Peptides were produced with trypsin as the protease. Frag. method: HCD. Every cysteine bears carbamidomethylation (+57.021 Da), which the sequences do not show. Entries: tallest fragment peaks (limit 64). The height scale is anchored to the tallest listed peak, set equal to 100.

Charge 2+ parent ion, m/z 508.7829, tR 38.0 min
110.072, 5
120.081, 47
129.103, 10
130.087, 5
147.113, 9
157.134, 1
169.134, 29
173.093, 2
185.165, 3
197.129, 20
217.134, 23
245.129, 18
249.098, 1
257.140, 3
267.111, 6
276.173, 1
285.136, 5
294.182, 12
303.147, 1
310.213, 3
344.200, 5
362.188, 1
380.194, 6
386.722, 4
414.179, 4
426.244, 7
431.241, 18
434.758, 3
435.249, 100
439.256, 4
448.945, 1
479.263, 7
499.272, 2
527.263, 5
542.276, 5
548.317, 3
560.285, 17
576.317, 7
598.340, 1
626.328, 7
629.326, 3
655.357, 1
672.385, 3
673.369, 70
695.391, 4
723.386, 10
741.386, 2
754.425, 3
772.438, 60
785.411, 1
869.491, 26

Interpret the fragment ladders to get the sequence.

The uncharged mass of the precursor at m/z 508.7829 (2+) is 1015.551 Da.

y ions, from the C-terminus, starting at water plus a proton (19.018):
y1 147.113: +128.095 = K
y2 294.182: +147.069 = F
y3 431.241: +137.059 = H
y4 560.285: +129.044 = tentatively E
y5 673.369: +113.084 = L/I
y6 772.438: +99.069 = V
y7 869.491: +97.053 = P
How far from the last y ion to MH+? 147.07 = F

b series, read from the N-terminus, starting from a proton (1.007):
b2 245.129: +244.122 = tentatively F + P, or L/I + M, order unknown
b3 344.200: +99.071 = V
b? 723.386: +379.186 = a gap (residues unknown)
Spacing between the final b ion and MH+ minus water: 275.16 = tentatively F + K, order unknown

So far the sequence reads FPVL<129.044>HFK, with masses in place of the unread parts. Read L as L or I.

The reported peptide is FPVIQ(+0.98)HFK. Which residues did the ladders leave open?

Gap 129.044 -> Q(+0.98) (129.043)
Its calculated mass is 1015.549 Da, and the precursor gives 1015.551.

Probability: 99%
Peak identities: 110.072 (imm(H)) | 120.081 (imm(F)) | 129.103 (y1-H2O) | 130.087 (y1-NH3) | 147.113 (y1) | 169.134 (internal PV-CO) | 197.129 (internal PV) | 217.134 (a2) | 245.129 (b2) | 257.140 (internal HF-CO) | 267.111 (internal Q(+0.98)H) | 276.173 (y2-H2O) | 285.136 (internal HF) | 294.182 (y2) | 310.213 (internal PVI) | 344.200 (b3) | 380.194 (internal IQ(+0.98)H) | 386.722 (y6++) | 414.179 (internal Q(+0.98)HF) | 431.241 (y3) | 435.249 (y7++) | 439.256 (internal PVIQ(+0.98)) | 479.263 (internal VIQ(+0.98)H) | 527.263 (internal IQ(+0.98)HF) | 542.276 (y4-H2O) | 560.285 (y4) | 576.317 (internal PVIQ(+0.98)H) | 673.369 (y5) | 695.391 (a6) | 723.386 (b6) | 772.438 (y6) | 869.491 (y7)